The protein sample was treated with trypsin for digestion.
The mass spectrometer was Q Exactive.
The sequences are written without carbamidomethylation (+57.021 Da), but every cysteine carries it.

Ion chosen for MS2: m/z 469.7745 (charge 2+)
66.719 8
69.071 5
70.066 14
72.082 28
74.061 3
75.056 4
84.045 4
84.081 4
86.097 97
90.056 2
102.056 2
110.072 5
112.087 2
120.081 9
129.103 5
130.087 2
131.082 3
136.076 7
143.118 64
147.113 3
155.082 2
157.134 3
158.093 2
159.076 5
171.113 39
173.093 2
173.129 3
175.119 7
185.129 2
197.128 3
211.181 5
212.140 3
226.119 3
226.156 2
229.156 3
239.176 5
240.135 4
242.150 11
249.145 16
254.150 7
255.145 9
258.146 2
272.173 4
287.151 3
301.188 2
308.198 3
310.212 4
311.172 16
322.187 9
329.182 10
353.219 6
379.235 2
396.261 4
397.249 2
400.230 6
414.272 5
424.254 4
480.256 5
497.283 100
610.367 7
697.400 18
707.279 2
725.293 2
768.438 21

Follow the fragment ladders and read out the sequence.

The precursor ion (m/z 469.7745, charge 2+) has a neutral mass of 937.534 Da.

y series read C-terminus first; origin at water plus a proton (19.018):
y1 175.119: +156.101 = R
y2 272.173: +97.054 = P
y(n) 400.230: +128.057 = perhaps Q, or A + G (order unknown)
y(n) 497.283: +97.053 = P
y(n) 610.367: +113.084 = L/I
y(n) 697.400: +87.033 = S
y(n) 768.438: +71.038 = A
Gap from the last y ion to MH+: 170.10 = perhaps A + V, or G + L/I (order unknown)

b series read N-terminus first; origin at a proton (1.007):
b2 171.113: +170.106 = perhaps A + V, or G + L/I (order unknown)
b3 242.150: +71.037 = A
b4 329.182: +87.032 = S

That gives [170.106]ASLP[128.057]PR; these steps do not settle the rest. Each L may be isoleucine.

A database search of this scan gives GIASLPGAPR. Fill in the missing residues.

170.106 = GI (calculated 170.106)
128.057 = GA (calculated 128.059)
Peptide mass: 937.535 Da (calculated).

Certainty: confident
Peak labels:
175.119 → y1
272.173 → y2
400.230 → y4
497.283 → y5
249.145 → y5(2+)
610.367 → y6
697.400 → y7
768.438 → y8
171.113 → b2
242.150 → b3
329.182 → b4
158.093 → y1-NH3
255.145 → y2-NH3
480.256 → y5-NH3
311.172 → b4-H2O
424.254 → b5-H2O
143.118 → a2
301.188 → a4
131.082 → internal AS-CO
155.082 → internal PG
157.134 → internal IA-CO
159.076 → internal AS
185.129 → internal IA
226.119 → internal PGA
70.066 → P immonium
86.097 → L/I immonium
112.087 → R-NH3 immonium